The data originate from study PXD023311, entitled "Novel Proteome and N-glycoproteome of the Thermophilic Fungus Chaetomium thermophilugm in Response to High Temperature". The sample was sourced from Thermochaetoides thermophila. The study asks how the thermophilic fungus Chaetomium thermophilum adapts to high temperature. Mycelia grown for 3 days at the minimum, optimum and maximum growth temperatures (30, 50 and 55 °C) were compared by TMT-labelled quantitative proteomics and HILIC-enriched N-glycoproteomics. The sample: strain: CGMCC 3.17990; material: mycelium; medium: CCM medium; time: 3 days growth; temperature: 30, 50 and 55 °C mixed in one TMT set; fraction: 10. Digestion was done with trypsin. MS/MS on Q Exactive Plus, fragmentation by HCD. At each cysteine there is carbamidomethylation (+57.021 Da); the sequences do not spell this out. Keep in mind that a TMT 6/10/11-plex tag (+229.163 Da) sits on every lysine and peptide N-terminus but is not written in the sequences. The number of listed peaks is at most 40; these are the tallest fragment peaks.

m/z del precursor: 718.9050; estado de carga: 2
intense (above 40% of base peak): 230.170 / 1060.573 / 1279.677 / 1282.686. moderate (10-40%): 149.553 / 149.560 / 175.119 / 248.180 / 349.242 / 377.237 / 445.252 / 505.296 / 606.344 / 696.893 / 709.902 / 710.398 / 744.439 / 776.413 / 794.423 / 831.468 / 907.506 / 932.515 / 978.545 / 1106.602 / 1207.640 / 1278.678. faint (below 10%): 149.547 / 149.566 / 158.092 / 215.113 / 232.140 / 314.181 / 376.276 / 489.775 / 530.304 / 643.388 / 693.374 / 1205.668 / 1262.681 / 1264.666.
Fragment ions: y1 at 175.119 | y2 at 232.140 | y5 at 530.304 | y6 at 643.388 | y7 at 744.439 | y8 at 831.468 | y9 at 932.515 | y10 at 1060.573 | b1 at 377.237 | b2 at 505.296 | b3 at 606.344 | b4 at 693.374 | b5 at 794.423 | b6 at 907.506 | b7 at 978.545 | b8 at 1106.602 | b9 at 1205.668 | b10 at 1262.681 | y1-17 at 158.092 | y2-17 at 215.113 | y3-17 at 314.181 | b5-18 at 776.413 | a1 at 349.242 | precursor-18^2 at 709.902 | precursor-17^2 at 710.398 | cleaved tag at 230.170
Leading candidate: FQTSTLAQVGR
Chance of being right: 0.99
Modified residues: only the fixed ones
Chemical formula: C60[13C]4H106N17[15N]O19
Calculated monoisotopic mass: 1435.7986 Da
From protein: NmrA-like domain-containing protein (CTHT_0018190, G0S2R5)
Location: 177-187
Taxon: Chaetomium thermophilum
Observed mass: 1435.795 Da